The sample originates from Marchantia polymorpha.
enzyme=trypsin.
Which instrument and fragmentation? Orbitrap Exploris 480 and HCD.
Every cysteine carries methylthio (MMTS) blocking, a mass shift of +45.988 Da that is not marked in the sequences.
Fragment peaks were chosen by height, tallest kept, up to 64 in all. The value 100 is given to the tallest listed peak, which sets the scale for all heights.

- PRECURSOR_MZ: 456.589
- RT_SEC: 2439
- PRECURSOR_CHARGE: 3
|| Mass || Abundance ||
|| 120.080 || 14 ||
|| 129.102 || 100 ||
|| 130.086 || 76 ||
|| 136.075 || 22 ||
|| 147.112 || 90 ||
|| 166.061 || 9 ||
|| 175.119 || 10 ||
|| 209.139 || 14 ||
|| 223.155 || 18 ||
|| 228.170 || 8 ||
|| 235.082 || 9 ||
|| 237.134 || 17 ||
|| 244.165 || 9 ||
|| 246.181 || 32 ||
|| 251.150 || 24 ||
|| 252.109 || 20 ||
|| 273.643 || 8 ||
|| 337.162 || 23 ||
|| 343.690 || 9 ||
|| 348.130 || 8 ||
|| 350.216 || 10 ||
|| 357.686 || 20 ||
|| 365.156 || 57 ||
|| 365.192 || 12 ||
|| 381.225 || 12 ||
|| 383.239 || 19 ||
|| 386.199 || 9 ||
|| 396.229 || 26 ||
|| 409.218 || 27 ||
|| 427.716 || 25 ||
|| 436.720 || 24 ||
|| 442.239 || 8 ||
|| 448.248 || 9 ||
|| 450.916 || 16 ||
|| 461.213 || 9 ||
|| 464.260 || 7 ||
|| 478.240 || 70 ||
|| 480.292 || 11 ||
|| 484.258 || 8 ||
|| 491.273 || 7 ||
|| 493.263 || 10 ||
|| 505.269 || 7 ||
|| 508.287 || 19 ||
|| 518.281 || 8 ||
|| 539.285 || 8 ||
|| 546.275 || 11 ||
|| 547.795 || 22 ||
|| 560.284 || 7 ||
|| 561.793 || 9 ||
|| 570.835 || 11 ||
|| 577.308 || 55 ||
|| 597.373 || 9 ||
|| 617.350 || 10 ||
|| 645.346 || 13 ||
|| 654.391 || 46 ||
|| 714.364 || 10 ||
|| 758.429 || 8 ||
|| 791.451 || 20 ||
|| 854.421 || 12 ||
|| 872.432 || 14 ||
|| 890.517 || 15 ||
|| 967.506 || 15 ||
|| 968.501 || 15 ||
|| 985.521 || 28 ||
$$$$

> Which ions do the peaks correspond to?
147.112 [y1 +K] | 246.181 [y2 +V] | 383.239 [y3 +H] | 597.373 [y5 +TL] | 654.391 [y6 +G] | 791.451 [y7 +H] | 396.229 [y7²⁺] | 890.517 [y8 +V] | 570.835 [y10²⁺ +HL] | 365.156 [b3 +(+42.01)-ANH] | 478.240 [b4 +L] | 577.308 [b5 +V] | 714.364 [b6 +H] | 357.686 [b6²⁺] | 386.199 [b7²⁺ +G] | 872.432 [b8 +T] | 436.720 [b8²⁺] | 985.521 [b9 +L] | 493.263 [b9²⁺] | 561.793 [b10²⁺ +H] | 129.102 [y1-H2O] | 130.086 [y1-NH3] | 228.170 [y2-H2O] | 348.130 [b3-NH3] | 461.213 [b4-NH3] | 560.284 [b5-NH3] | 854.421 [b8-H2O] | 427.716 [b8-H2O²⁺] | 967.506 [b9-H2O] | 968.501 [b9-NH3] | 484.258 [b9-H2O²⁺] | 337.162 [a3] | 450.916 [prec-NH3³⁺] | 209.139 [internal VH-CO] | 223.155 [internal HL-CO] | 237.134 [internal VH] | 251.150 [internal HL] | 252.109 [internal NH] | 350.216 [internal HLV] | 365.192 [internal NHL] | 409.218 [internal HGTL] | 464.260 [internal NHLV]

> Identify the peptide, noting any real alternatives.
(+42.01)-ANHLVHGTLHVK (confidence 99%)

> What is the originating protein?
Phospholipase D (MARPO_0177s0006, A0A2R6W2A4), residues 2 to 13.

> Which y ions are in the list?
y1, y2, y3, y5, y6, y7, y8 and y10.

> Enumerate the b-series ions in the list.
b3, b4, b5, b6, b7, b8, b9 and b10.

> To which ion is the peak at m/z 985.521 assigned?
The m/z 985.521 peak is b9, meaning the first 9 residues (ANHLVHGTL), charge 1+.